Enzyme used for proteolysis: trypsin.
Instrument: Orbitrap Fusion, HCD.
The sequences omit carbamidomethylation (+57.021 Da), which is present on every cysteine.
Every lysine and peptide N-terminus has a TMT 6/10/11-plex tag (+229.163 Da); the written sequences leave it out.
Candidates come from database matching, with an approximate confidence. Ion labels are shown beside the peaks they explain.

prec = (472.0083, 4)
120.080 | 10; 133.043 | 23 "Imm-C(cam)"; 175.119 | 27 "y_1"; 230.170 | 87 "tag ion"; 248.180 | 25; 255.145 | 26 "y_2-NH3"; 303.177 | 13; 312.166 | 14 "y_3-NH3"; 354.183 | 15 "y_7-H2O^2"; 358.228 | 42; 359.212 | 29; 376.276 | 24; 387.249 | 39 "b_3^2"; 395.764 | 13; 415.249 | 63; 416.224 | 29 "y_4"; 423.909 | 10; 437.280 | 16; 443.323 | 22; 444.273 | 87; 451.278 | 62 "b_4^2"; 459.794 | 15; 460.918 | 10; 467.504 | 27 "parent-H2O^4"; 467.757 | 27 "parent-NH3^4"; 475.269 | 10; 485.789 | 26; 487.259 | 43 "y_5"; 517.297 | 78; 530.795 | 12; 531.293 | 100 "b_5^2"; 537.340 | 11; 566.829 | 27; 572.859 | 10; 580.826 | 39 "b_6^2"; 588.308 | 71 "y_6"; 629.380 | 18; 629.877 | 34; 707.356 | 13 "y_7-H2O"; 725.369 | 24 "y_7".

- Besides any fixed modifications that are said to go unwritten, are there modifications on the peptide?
  No modifications to list.

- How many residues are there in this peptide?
  Residue count: 13.

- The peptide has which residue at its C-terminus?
  Arginine (R)

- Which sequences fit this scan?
  KGEQCVHTASGPR
Est. probability: 0.99